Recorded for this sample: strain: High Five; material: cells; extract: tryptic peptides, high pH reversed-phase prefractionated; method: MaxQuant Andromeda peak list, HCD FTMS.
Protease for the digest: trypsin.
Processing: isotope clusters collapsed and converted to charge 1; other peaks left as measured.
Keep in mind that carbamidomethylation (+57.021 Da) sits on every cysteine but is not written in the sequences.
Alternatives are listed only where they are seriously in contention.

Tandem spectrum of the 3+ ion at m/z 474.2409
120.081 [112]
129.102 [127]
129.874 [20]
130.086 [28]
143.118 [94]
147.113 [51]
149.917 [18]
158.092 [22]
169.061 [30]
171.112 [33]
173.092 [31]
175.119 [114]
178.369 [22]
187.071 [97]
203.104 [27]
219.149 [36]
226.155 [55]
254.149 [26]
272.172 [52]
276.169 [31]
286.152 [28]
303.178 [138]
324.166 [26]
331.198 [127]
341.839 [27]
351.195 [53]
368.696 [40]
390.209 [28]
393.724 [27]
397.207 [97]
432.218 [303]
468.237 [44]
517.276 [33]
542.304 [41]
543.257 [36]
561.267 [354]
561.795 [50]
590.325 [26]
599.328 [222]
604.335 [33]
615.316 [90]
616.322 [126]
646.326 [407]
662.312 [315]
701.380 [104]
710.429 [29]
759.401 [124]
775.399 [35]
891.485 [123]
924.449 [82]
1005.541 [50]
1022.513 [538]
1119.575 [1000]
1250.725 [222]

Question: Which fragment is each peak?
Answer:
mz,ion
120.081,immonium F
158.092,y_1-NH3
175.119,y_1
286.152,y_2-NH3
303.178,y_2
432.218,y_3
468.237,parent-H2O(3+)
517.276,b_5
543.257,y_4-H2O
561.267,y_4
646.326,b_6
662.312,y_5
759.401,b_7
775.399,y_6

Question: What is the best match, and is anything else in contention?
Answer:
1. SGPKFELTEEQR [confident]

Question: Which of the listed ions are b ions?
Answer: b5, b6 and b7.

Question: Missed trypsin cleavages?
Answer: The sequence shows 1: after K4.